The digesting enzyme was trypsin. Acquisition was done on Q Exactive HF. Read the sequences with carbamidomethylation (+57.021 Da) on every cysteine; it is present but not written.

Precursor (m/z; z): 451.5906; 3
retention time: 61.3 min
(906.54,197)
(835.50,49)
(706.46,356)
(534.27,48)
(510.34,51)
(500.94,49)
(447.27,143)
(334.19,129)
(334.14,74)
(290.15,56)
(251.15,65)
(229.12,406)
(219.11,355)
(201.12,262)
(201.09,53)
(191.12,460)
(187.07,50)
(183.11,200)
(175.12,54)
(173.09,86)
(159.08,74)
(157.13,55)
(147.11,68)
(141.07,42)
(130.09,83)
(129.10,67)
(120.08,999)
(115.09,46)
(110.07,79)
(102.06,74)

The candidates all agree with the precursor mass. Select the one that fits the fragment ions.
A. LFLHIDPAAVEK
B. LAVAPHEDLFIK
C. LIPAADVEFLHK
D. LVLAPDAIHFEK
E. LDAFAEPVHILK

E
Matched b and y ion counts: 1 for A, 1 for B, 1 for C, 1 for D and 6 for E.

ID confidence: near certain
Fragment ions: 147.11 = y1, 510.34 = y4, 706.46 = y6, 835.50 = y7, 906.54 = y8, 229.12 = b2, 129.10 = y1-H2O, 130.09 = y1-NH3, 201.12 = a2, 159.08 = DA-CO internal, 173.09 = AE-CO internal, 187.07 = DA internal, 191.12 = AF-CO internal, 201.09 = AE internal, 219.11 = AF internal, 251.15 = HI internal, 290.15 = AFA internal, 334.14 = DAF internal, 334.19 = PVH internal, 447.27 = PVHI internal, 102.06 = imm E, 110.07 = imm H, 120.08 = imm F